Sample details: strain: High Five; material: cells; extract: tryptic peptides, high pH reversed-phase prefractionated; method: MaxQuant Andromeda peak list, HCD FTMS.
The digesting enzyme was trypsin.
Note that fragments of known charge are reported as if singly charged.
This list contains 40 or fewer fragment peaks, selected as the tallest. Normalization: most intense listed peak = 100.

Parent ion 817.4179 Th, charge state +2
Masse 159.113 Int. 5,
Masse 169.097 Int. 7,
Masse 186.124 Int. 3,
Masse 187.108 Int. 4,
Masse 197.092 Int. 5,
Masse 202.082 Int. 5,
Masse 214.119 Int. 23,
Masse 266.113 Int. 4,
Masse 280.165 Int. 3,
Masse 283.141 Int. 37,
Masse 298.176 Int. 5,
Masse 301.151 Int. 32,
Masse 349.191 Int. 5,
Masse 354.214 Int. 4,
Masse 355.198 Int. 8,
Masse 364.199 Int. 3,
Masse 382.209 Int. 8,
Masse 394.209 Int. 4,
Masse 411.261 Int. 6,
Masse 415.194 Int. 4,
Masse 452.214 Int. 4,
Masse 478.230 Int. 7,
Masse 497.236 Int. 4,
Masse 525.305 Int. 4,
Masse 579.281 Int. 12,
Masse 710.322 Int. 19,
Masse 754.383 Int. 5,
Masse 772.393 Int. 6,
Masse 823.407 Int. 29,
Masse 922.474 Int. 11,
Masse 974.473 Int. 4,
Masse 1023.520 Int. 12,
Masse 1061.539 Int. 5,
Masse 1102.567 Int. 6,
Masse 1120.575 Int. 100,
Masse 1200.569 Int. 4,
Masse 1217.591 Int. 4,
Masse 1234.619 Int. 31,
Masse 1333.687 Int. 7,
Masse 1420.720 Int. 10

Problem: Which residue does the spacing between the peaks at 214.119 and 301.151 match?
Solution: A residue mass of 87.032, that of serine (S), matches the observed gap of 87.032.

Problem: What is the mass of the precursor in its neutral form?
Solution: 1632.821 Da, i.e. (m/z − 1.00728) × 2.

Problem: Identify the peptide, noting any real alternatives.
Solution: {"VNSVNPTVIMTEMAK": 0.99}

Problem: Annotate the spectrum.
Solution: 1120.575 is y10, 283.141 is b3-H2O, 301.151 is b3, 1234.619 is y11, 823.407 is y7, 214.119 is b2, 710.322 is y6, 579.281 is y5, 1023.520 is y9, 922.474 is y8, 1420.720 is y13, 382.209 is b4-H2O, 1333.687 is y12, 169.097 is internal SV-H2O, 478.230 is y4, 1102.567 is y10-H2O, 411.261 is internal PTVI, 202.082 is internal NS, 298.176 is internal PTV, 159.113 is internal SV-CO, 349.191 is y3, 197.092 is b2-NH3, 415.194 is internal NSVN, 187.108 is internal SV, 1217.591 is y11-NH3, 497.236 is b5-NH3, 280.165 is internal PTV-H2O, 186.124 is a2

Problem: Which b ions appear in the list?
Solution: b2 and b3.